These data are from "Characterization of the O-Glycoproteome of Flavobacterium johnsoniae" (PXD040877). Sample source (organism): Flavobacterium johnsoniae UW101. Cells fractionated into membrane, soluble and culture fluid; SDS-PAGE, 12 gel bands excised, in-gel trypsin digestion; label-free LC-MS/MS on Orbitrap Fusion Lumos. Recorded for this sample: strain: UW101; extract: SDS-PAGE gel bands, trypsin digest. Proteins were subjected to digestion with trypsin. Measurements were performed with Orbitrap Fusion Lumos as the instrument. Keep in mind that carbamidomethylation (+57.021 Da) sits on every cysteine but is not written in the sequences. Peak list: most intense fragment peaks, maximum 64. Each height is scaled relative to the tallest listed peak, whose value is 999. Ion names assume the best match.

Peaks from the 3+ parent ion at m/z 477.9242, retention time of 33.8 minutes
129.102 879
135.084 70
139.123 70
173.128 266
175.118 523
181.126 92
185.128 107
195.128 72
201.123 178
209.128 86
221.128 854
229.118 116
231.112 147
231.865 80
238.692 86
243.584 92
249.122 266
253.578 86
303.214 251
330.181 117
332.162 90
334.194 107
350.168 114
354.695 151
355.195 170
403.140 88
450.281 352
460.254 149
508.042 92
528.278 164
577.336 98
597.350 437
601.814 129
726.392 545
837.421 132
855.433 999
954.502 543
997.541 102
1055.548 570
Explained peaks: y1 +R (175.118) | y2 +K (303.214) | y3 +F (450.281) | y4 +F (597.350) | y5 +E (726.392) | y6 +E (855.433) | y7 +V (954.502) | y8 +T (1055.548) | y8^2 (528.278) | y9^2 +F (601.814) | b5 (577.336) | y5-18^2 (354.695) | y6-18 (837.421) | b4-18 (460.254) | internal TV-28 (173.128) | internal TV (201.123) | internal TF-28 (221.128) | internal VE (229.118) | internal TF-18 (231.112) | internal TF (249.122) | internal TFT-18 (332.162) | internal TFT (350.168)
Suggested sequence: KTFTVEEFFKR [99%]
PTMs: none | Theoretical neutral mass: 1430.7558 Da | Intensity explained: 75% | Cleavages seen: 9 of 10 | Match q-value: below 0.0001 | Protein: D-lactate dehydrogenase (Cytochrome) (Fjoh_4811, A5FAF2) | Species: Flavobacterium johnsoniae | Measured neutral mass: 1430.751 Da | Residues whose order the peaks leave open: K1-T2